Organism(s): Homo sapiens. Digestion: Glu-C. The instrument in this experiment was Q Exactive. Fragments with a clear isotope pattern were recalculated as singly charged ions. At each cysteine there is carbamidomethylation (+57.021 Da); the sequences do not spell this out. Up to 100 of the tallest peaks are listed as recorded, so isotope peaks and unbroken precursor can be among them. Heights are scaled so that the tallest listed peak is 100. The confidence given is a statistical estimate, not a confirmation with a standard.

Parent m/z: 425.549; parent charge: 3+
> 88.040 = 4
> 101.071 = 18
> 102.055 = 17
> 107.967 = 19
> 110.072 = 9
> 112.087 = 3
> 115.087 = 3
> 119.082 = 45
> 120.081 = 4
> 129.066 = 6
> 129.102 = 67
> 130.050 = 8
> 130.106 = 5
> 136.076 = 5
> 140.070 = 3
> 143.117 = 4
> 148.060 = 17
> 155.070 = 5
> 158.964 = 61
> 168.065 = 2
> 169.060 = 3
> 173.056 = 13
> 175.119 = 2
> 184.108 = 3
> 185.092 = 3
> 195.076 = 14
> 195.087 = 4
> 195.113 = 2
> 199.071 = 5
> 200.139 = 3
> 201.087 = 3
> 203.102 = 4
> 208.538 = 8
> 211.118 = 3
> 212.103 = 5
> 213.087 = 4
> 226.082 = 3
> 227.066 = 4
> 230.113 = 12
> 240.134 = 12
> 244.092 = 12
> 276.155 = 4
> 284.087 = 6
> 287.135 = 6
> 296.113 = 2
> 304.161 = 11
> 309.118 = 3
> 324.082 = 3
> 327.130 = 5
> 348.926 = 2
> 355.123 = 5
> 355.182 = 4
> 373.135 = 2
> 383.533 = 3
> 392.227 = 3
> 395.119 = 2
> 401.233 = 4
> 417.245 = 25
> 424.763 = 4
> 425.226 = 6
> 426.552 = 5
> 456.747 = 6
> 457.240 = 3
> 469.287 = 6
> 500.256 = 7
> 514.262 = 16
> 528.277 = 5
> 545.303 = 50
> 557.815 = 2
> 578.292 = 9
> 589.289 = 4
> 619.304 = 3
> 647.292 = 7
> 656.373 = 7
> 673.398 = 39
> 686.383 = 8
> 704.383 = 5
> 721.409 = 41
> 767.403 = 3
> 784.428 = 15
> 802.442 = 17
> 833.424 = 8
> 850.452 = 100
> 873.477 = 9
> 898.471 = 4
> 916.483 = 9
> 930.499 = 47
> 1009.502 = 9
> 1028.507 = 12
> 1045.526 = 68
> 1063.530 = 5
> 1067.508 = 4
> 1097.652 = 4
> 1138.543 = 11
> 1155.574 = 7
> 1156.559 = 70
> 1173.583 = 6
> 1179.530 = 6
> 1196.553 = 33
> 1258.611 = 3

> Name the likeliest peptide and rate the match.
* TQDGAEKQLRE | 99%

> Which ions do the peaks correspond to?
y1 at 148.060; y2 at 304.161; y3 at 417.245; y4 at 545.303; y5 at 673.398; y6 at 802.442; y7 at 873.477; y8 at 930.499; y9 at 1045.526; y10 at 1173.583; b2 at 230.113; y1-H2O at 130.050; y2-NH3 at 287.135; y4-NH3 at 528.277; y5-NH3 at 656.373; y6-H2O at 784.428; y8-H2O^2+ at 456.747; y8-NH3^2+ at 457.240; y9-NH3 at 1028.507; y9-H2O^2+ at 514.262; y10-H2O at 1155.574; y10-NH3 at 1156.559; y10-H2O^2+ at 578.292; b2-H2O at 212.103; b2-NH3 at 213.087; b3-H2O at 327.130; int. GA at 129.066; int. DG at 173.056; int. AE at 201.087; int. QD at 244.092; int. DGAE at 373.135; immonium D at 88.040; immonium Q at 101.071; immonium E at 102.055; immonium R-NH3 at 112.087

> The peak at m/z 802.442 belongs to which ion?
m/z: 802.442 | Ion: y6 | Description: the last 6 residues (EKQLRE), charge 1+

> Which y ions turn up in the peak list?
y1, y2, y3, y4, y5, y6, y7, y8, y9 and y10.